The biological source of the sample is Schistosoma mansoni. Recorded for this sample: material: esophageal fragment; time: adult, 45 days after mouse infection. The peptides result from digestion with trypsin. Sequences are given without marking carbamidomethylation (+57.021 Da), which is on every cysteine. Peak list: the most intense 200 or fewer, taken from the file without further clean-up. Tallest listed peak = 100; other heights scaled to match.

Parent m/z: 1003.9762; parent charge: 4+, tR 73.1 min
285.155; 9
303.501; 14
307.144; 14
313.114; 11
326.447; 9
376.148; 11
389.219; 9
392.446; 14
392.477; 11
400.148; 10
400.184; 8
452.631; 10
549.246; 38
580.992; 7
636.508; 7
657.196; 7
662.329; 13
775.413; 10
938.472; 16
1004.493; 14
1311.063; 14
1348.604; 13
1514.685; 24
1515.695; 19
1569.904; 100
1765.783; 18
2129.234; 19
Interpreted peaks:
y(2) +CK 307.144
y(4) +NQ 549.246
y(5) +L 662.329
y(6) +L 775.413
y(7) +Y 938.472
y(13) 1514.685
y(15) +NH 1765.783
b(4)-H2O 313.114
b(5)-H2O 400.148
internal GGGL 285.155
internal GLFA 389.219
y(13) isotope 1515.695
Top candidate: DASGSSGSVYTEGGGLFALGLIHANHGGTMTEYLLNQCK
Probability correct: 0.60
Neutral mass: 4011.876 Da